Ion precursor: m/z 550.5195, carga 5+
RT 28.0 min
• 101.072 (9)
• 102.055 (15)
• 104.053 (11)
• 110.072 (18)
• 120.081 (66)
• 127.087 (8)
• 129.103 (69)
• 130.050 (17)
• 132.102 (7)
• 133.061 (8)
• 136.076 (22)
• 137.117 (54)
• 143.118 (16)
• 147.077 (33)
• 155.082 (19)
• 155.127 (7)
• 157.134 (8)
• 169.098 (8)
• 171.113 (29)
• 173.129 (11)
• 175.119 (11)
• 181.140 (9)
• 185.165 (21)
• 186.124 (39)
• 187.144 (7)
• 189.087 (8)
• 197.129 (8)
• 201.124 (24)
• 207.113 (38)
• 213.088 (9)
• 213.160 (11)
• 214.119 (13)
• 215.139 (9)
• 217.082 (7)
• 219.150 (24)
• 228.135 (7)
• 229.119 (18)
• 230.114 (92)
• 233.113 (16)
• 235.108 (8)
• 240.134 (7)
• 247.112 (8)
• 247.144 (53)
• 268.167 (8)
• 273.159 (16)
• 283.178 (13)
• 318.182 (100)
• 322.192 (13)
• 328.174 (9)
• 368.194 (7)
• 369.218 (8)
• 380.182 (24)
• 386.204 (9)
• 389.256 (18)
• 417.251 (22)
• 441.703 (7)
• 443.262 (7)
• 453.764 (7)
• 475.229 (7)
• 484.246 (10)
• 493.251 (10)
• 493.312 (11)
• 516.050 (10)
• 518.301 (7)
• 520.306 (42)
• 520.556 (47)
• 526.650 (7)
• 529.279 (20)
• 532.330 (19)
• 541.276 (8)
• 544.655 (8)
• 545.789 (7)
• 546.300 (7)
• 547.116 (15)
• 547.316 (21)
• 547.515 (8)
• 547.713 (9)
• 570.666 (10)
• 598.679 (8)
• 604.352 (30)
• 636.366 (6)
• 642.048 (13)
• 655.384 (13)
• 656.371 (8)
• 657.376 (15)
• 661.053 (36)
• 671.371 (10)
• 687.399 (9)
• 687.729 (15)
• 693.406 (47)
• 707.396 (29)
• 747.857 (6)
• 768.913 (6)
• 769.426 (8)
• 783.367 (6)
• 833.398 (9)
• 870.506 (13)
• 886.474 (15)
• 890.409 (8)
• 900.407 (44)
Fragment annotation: {"imm E": 102.055, "b2-NH3": 169.098, "y1": 175.119, "b2": 186.124, "b4": 443.262, "y14 3+": 532.330, "p-NH3 5+": 547.116, "p-NH3 5+ 13C": 547.316, "p-NH3 5+ 13C2": 547.515, "p-NH3 5+ 13C3": 547.713, "y15 3+": 570.666, "y16 3+": 604.352, "y17 3+": 642.048, "y18 3+": 661.053, "b6": 671.371, "y19 3+": 693.406}
Peptide: KGEKDIPGLTDTTVPRRLGPKRASR, probability 0.90
Formula: C117H206N40O36
Monoisotopic mass: 2747.5518 Da
Error: +3.4 ppm
Cleavages seen: 9 of 24
Source protein: Small ribosomal subunit protein eS6 (RPS6, P62753)
Location: 116-140
Taxon: Homo sapiens
Residues the ladder does not order: K1-G2, E3-K4, D5-I6, T12-S24

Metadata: Sample origin: Homo sapiens. Sample details: material: cell lysate; method: SILAC, Q Exactive; silac pair: MCF-10A vs MCF-7. The protein sample was treated with trypsin for digestion. Fragmentation used: HCD.